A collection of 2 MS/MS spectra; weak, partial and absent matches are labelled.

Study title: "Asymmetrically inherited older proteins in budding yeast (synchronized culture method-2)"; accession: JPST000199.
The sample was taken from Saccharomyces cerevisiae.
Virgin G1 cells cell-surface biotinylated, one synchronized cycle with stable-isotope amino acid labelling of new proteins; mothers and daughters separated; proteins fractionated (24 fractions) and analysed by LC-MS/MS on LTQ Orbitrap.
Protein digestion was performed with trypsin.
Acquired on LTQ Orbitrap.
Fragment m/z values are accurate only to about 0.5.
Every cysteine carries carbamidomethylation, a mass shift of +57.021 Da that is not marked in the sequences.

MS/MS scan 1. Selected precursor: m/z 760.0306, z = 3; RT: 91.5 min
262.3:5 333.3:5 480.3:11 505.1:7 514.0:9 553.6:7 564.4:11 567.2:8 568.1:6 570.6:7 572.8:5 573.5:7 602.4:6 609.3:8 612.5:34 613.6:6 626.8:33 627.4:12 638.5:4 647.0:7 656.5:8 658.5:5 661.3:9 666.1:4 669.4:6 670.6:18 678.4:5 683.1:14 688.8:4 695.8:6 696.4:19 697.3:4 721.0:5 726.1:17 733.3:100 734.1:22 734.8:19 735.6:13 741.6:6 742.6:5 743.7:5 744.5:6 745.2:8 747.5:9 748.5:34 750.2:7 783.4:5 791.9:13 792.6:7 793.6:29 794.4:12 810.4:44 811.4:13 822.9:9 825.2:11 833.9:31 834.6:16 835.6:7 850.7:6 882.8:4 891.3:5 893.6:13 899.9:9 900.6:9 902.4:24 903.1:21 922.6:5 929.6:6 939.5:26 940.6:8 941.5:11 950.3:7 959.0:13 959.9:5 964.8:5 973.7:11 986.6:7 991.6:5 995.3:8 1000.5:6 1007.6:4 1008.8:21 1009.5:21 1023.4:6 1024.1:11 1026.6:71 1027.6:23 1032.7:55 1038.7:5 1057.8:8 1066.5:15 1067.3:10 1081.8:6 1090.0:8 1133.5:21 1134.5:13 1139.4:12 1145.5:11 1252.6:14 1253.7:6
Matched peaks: {"1145.5": "y10", "573.5": "y10++", "647.0": "y11++", "833.9": "y15++", "959.0": "y17++", "1090.0": "y19++", "612.5": "b5", "929.6": "b8", "986.6": "b9", "1133.5": "b10", "1032.7": "y9 or y18++", "613.6": "b5 M+1", "1134.5": "b10 M+1"}
Interpretation: VDFIHPGYGFLSENSEFADK(+6), fair

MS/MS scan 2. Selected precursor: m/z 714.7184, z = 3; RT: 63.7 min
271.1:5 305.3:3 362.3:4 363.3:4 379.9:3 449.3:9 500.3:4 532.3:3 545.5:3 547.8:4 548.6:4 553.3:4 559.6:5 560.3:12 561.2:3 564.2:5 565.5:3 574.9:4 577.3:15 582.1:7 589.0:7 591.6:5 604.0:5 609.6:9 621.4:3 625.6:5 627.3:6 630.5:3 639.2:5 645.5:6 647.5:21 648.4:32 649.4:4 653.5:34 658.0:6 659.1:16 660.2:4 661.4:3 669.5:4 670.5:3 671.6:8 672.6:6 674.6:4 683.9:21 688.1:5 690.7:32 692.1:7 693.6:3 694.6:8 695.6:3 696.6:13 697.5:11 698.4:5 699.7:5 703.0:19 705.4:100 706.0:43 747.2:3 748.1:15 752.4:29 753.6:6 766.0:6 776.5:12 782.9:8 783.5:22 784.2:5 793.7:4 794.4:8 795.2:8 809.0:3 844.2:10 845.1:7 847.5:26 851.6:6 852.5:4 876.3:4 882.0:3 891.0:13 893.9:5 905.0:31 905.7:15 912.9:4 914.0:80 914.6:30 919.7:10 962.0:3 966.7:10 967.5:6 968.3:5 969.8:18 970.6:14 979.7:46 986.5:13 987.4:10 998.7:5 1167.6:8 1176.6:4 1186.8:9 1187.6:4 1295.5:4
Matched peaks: -
Interpretation: no peptide assigned